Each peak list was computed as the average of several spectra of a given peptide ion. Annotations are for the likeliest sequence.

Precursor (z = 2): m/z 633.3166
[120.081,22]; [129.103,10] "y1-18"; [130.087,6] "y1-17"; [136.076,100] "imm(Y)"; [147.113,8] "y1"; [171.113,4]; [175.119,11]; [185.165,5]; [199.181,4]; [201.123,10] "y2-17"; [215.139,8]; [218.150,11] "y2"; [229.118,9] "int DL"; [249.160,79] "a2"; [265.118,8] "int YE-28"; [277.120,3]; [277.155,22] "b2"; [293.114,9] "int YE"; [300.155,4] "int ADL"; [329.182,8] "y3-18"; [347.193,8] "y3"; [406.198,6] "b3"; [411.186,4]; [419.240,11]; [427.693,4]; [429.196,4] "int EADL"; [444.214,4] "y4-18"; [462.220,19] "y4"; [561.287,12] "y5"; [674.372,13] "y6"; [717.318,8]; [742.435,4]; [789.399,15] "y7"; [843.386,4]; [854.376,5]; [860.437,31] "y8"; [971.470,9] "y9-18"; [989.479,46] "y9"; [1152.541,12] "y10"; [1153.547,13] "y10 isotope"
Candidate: LYEADLVDEAK - very high, 99%
PTMs: none; Matched intensity: 83%; Cleavages seen: 10 of 10; Source protein: Phosphoglycerate kinase (pgk, P0A799); Taxon: Escherichia coli

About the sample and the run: Organism(s): Escherichia coli. Which fragmentation method? HCD.